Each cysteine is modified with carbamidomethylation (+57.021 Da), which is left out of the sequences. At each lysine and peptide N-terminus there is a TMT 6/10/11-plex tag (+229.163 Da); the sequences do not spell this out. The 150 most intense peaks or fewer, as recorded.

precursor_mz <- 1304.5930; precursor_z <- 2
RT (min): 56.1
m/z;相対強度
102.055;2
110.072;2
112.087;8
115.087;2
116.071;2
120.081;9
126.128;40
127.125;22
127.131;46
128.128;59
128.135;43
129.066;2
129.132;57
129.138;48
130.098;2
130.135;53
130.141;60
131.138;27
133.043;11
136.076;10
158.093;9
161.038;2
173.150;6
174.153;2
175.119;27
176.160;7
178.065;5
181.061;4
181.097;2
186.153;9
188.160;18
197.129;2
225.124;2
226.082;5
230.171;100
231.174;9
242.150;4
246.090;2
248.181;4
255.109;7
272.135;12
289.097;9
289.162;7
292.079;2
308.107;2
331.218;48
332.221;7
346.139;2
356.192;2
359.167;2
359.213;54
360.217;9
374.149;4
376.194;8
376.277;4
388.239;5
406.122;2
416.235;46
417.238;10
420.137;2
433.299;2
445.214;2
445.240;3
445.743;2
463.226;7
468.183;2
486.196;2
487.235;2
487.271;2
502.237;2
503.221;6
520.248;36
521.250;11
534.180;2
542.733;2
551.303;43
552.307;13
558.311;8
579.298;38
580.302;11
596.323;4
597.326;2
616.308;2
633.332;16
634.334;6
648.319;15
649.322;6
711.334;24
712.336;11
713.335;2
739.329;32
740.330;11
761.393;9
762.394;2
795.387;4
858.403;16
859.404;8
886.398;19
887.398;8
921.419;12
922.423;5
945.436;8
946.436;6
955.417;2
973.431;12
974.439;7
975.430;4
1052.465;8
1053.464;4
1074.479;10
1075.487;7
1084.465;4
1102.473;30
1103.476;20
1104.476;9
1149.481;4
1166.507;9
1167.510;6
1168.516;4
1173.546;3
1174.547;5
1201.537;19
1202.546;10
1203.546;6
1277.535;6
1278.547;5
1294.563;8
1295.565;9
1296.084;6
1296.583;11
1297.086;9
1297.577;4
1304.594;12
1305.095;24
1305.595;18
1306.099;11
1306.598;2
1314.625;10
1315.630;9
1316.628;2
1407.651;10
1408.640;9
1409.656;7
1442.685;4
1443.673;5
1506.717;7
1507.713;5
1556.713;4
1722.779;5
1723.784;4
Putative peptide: EGYCFSEVLQNMCQIGSSNR
Reliability: confident
Elemental formula: C105[13C]4H171N30[15N]O37S3
Share of listed intensity explained: 90%
Bond coverage: 19 of 19
From protein: Fibrillin-1 (Fbn1, Q61554)
Measured neutral mass: 2607.171 Da
Assigned peaks: 230.171 = tag ion; 130.141 = reporter ion; 128.128 = reporter ion; 129.132 = reporter ion; 359.213 = b1; 130.135 = reporter ion; 129.138 = reporter ion; 331.218 = a1; 127.131 = reporter ion; 416.235 = b2; 551.303 = a3; 128.135 = reporter ion; 126.128 = reporter ion; 579.298 = b3; 520.248 = y5; 739.329 = b4; 1102.473 = b7; 175.119 = y1; 131.138 = reporter ion; 711.334 = a4; 1305.095 = prec^2 M+1; 127.125 = reporter ion; 1103.476 = b7 M+1; 1201.537 = b8; 886.398 = b5; 1305.595 = prec^2 M+2; 858.403 = a5; 633.332 = y6; 552.307 = a3 M+1; 1304.594 = prec^2; 921.419 = y8; 272.135 = y2-NH3; 973.431 = b6; 1306.099 = prec^2 M+3; 712.336 = a4 M+1; 521.250 = y5 M+1; 1296.583 = prec-NH3^2 M+1; 133.043 = C(cam) immonium; 740.330 = b4 M+1; 580.302 = b3 M+1; 1202.546 = b8 M+1; 136.076 = Y immonium; 1314.625 = b9; 1407.651 = y12; 417.238 = b2 M+1; 1074.479 = a7; 231.174 = tag ion M+1; 1315.630 = b9 M+1; 1104.476 = b7 M+2; 158.093 = y1-NH3; 360.217 = b1 M+1; 1297.086 = prec-NH3^2 M+2; 761.393 = y7; 120.081 = F immonium; 1166.507 = y10; 1295.565 = y11 M+1; 289.097 = int CQ; 1052.465 = y9; 887.398 = b5 M+1; 945.436 = a6; 1294.563 = y11; 376.194 = y3; 859.404 = a5 M+1; 112.087 = R-NH3 immonium; 463.226 = y4; 1506.717 = y13; 289.162 = y2; 974.439 = b6 M+1; 1075.487 = a7 M+1; 332.221 = a1 M+1; 946.436 = a6 M+1; 1296.084 = prec-NH3^2; 503.221 = y5-NH3; 1167.510 = y10 M+1; 634.334 = y6 M+1; 1203.546 = b8 M+2; 1277.535 = y11-NH3; 922.423 = y8 M+1; 1507.713 = y13 M+1; 1722.779 = y15; 1174.547 = a8 M+1; 1278.547 = y11-NH3 M+1; 388.239 = a2; 1442.685 = b10; 1168.516 = y10 M+2; 1053.464 = y9 M+1; 242.150 = int LQ; 1723.784 = y15 M+1; 374.149 = int QNM; 1297.577 = prec-NH3^2 M+3; 1084.465 = b7-H2O; 1149.481 = y10-NH3; 1173.546 = a8; 420.137 = int MCQ; 713.335 = a4 M+2; 308.107 = int CF; 292.079 = int MC; 487.235 = int LQNM; 356.192 = int LQN; 346.139 = int GSSN; 534.180 = int QNMC; 762.394 = y7 M+1; 955.417 = b6-H2O; 406.122 = int NMC; 616.308 = y6-NH3; 359.167 = y3-NH3; 1316.628 = b9 M+2; 445.214 = y4-H2O; 102.055 = E immonium; 502.237 = y5-H2O; 246.090 = int NM

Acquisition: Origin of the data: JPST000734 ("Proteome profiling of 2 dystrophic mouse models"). The sample was prepared from Mus musculus. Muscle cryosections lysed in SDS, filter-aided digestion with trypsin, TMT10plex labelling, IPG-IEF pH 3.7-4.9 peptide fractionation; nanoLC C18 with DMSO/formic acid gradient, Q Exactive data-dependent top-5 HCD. Conditions of this sample: strain: C57BL/6 background; material: tibialis anterior muscle; health: mixed: healthy and Duchenne muscular dystrophy models; multiplexed genotypes: wild type, mdx, mdx52 (3 mice each); fraction: IEF fraction 45. Cleaved with trypsin. Instrument = Q Exactive; fragmentation = HCD.